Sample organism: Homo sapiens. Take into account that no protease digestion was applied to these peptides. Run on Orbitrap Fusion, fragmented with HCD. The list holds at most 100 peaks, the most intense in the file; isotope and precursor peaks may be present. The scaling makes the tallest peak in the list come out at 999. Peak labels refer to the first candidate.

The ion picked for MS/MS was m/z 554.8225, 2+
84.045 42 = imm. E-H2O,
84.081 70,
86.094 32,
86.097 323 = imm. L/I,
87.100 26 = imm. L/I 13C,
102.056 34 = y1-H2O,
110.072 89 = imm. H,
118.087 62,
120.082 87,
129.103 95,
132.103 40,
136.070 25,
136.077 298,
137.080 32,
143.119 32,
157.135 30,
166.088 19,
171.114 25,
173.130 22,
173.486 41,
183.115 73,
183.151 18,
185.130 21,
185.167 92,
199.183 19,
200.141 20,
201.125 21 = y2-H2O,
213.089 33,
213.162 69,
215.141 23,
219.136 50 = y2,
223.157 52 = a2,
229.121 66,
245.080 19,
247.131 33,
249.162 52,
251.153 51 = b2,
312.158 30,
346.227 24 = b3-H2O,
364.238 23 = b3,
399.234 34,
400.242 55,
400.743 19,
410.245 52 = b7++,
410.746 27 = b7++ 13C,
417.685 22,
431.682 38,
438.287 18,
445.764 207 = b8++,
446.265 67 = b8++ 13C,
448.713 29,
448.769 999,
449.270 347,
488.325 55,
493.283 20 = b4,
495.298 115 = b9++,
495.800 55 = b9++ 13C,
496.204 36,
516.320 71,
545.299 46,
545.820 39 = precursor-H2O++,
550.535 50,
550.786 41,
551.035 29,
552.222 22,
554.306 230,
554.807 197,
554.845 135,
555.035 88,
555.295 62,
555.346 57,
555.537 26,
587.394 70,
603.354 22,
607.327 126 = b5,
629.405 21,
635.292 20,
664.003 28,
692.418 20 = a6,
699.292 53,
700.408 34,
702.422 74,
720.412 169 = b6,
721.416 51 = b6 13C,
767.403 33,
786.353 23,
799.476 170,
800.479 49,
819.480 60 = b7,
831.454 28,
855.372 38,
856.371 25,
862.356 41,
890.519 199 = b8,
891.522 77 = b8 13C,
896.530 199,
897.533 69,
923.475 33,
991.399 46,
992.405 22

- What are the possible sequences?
  HIIENIVAVT - 99%